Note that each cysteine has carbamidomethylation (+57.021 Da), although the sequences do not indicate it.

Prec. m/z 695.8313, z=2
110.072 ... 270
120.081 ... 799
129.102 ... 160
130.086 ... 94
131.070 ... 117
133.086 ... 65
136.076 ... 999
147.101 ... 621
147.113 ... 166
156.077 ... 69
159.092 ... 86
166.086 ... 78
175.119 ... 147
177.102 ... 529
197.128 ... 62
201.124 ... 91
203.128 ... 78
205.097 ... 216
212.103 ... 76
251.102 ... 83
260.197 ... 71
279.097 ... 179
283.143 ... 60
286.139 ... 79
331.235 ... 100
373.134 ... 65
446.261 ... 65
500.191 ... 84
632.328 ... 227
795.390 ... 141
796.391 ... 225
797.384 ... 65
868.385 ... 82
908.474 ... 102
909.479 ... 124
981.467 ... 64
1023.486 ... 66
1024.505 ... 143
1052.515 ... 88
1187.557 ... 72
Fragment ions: imm(F) (120.081), y1-H2O (129.102), y1-NH3 (130.086), imm(Y) (136.076), y1 (147.113), a2 (177.102), b2 (205.097), int. YD-CO (251.102), y2 (260.197), int. YD (279.097), y3 (331.235), int. GEDA (373.134), y4 (446.261), y6 (632.328), y7 (795.390), y8 (908.474), y9 (1023.486)
Top candidate: GFYDLYGEDALK
Posterior probability: 99%
Precursor mass error: +2.0 ppm; Share of listed intensity explained: 59%; Bond coverage: 9 of 11; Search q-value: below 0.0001; Observed mass: 1389.648 Da

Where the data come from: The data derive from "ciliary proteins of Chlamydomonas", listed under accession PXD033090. The sample comes from Chlamydomonas reinhardtii. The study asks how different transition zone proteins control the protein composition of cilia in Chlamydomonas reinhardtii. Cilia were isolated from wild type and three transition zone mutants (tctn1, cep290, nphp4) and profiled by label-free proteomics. Sample conditions: strain: 21gr (CC-1690, mt+); genotype: wild type; material: cilia. Enzymatic digestion was performed using trypsin. The peptide ions were fragmented by HCD; the mass spectrometer was Q Exactive HF.